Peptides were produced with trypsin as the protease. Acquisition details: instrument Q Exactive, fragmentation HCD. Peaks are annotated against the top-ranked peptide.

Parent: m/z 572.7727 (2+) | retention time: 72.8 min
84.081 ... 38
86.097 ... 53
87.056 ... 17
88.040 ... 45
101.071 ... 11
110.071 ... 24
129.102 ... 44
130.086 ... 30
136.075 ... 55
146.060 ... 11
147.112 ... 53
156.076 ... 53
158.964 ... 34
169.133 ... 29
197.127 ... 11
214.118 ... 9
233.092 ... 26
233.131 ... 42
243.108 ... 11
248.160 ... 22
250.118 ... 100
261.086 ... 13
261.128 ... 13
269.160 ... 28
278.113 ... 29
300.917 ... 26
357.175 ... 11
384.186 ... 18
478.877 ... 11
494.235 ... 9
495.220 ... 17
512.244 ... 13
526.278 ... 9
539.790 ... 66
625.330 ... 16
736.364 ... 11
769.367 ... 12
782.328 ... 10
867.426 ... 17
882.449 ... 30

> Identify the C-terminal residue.
Histidine, H.

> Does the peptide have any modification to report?
No modifications to list.

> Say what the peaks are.
y1 156.076, y2 269.160, y3 384.186, y4 512.244, y5 625.330, y7 867.426, b2 278.113, y4-H2O 494.235, y4-NH3 495.220, y6-NH3 736.364, b2-NH3 261.086, a1 87.056, a2 250.118, NQ internal 243.108, LQD internal 357.175, immonium L/I 86.097, immonium D 88.040, immonium Q 101.071, immonium H 110.071, immonium Y 136.075

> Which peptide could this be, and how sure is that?
NYNQLQDLH, 0.99